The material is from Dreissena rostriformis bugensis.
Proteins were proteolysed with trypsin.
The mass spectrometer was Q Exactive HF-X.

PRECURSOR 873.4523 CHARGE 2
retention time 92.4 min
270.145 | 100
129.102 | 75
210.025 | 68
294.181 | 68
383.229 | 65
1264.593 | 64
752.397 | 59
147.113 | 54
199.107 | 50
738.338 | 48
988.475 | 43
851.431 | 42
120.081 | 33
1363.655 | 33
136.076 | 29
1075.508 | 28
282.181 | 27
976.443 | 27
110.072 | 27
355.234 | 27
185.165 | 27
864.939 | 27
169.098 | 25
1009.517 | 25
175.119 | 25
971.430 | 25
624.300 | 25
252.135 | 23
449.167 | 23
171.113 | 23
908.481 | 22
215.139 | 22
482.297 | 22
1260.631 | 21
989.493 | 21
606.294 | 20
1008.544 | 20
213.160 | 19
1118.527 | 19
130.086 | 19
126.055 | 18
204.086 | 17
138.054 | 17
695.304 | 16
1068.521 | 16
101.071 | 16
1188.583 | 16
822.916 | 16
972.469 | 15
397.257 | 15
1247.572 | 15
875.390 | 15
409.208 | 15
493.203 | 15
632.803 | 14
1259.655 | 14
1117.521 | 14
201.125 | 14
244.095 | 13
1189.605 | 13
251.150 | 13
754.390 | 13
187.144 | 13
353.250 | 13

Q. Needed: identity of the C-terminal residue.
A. The residue is lysine (K).

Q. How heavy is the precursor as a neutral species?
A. Neutral mass: 1744.890 Da; formula: (m/z − 1.00728) × 2.

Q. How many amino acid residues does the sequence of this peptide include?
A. It contains 15 residues.

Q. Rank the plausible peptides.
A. TPALVFEHINNTDFK [90%]

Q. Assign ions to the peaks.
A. 110.072 is H immonium | 120.081 is F immonium | 129.102 is y1-H2O | 130.086 is y1-NH3 | 147.113 is y1 | 169.098 is internal PA | 171.113 is a2 | 185.165 is internal LV-CO | 199.107 is b2 | 213.160 is internal LV | 251.150 is internal HI | 252.135 is b3-H2O | 270.145 is b3 | 282.181 is internal PAL | 294.181 is y2 | 355.234 is a4 | 383.229 is b4 | 409.208 is y3 | 482.297 is b5 | 606.294 is y5-H2O | 624.300 is y5 | 632.803 is y10++ | 738.338 is y6 | 822.916 is y14++ | 851.431 is y7 | 864.939 is prec-NH3++ | 988.475 is y8 | 1008.544 is b9 | 1117.521 is y9 | 1118.527 is y9 iso1 | 1247.572 is y10-NH3 | 1264.593 is y10 | 1363.655 is y11

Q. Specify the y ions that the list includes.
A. y1, y2, y3, y5, y6, y7, y8, y9, y10, y11 and y14.